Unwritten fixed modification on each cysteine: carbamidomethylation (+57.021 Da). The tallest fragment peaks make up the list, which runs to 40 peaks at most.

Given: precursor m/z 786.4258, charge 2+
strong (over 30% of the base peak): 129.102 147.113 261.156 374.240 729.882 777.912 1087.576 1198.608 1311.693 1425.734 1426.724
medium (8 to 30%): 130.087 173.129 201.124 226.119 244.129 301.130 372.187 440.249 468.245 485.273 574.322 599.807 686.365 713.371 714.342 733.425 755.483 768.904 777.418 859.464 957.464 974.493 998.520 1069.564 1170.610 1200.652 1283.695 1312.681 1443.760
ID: LSGNLLDREAELNK (high)
Mods: none; Molecular formula: C66H114N20O24; Calculated monoisotopic mass: 1570.8315 Da; Error: +3.5 ppm; Explained intensity: 83%; Cleavages seen: 11 of 13; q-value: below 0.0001; Order not fixed by the main ion series: G3-N4, R8-E9
Peak labels: 129.102 (y1-H2O), 130.087 (y1-NH3), 147.113 (y1), 173.129 (a2), 201.124 (b2), 244.129 (y2-NH3), 261.156 (y2), 372.187 (b4), 374.240 (y3), 468.245 (b5-NH3), 485.273 (b5), 574.322 (y5), 599.807 (b11++), 686.365 (y12++), 729.882 (y13++), 777.418 (prec-H2O++), 777.912 (prec-NH3++), 859.464 (y7), 957.464 (y8-NH3), 974.493 (y8), 998.520 (b9), 1069.564 (b10), 1087.576 (y9), 1170.610 (a11), 1198.608 (b11), 1200.652 (y10), 1283.695 (a12), 1311.693 (b12), 1425.734 (b13)

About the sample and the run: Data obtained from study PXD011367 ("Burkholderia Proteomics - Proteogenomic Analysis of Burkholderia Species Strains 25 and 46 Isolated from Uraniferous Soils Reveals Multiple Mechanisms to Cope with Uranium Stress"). Species of origin: Burkholderia sp. H5.7(2011). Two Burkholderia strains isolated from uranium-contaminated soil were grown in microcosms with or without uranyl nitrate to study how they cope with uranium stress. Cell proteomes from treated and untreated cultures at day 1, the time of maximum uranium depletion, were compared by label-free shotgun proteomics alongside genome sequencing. Proteolysis was carried out with trypsin. Analysis was carried out on Q Exactive.